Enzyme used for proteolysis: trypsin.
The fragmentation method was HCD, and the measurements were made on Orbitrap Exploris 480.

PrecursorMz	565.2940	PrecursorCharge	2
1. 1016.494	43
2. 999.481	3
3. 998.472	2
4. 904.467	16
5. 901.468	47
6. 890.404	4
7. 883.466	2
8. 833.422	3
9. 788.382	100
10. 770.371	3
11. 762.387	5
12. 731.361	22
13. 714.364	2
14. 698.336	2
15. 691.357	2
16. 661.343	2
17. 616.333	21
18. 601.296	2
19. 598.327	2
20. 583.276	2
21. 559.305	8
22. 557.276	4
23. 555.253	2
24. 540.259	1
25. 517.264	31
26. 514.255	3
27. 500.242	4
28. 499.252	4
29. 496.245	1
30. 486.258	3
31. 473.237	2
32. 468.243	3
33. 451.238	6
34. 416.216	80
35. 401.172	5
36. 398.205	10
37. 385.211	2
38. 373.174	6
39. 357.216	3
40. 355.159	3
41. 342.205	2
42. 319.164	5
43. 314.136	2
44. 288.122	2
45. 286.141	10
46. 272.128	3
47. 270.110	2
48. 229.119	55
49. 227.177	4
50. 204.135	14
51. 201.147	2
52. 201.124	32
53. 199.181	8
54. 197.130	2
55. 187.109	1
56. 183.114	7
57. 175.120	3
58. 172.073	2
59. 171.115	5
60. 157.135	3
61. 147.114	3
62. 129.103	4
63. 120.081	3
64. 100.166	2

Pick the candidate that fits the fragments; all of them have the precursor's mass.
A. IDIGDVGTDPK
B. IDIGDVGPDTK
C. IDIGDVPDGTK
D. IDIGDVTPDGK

D = IDIGDVTPDGK.

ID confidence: 0.99
Marked peaks: 147.114 y1 +K; 204.135 y2 +G; 319.164 y3 +D; 416.216 y4 +P; 517.264 y5 +T; 616.333 y6 +V; 731.361 y7 +D; 788.382 y8 +G; 901.468 y9 +I; 451.238 y9^2; 1016.494 y10 +D; 229.119 b2 +ID; 342.205 b3 +I; 514.255 b5 +GD; 714.364 b7 +VT; 129.103 y1-18; 187.109 y2-17; 398.205 y4-18; 499.252 y5-18; 500.242 y5-17; 598.327 y6-18; 770.371 y8-18; 496.245 b5-18; 201.124 a2; 486.258 a5; 171.115 internal IG; 270.110 internal PDG; 272.128 internal GDV; 286.141 internal DIG; 314.136 internal TPD; 373.174 internal GDVT; 385.211 internal IGDV; 401.172 internal DIGD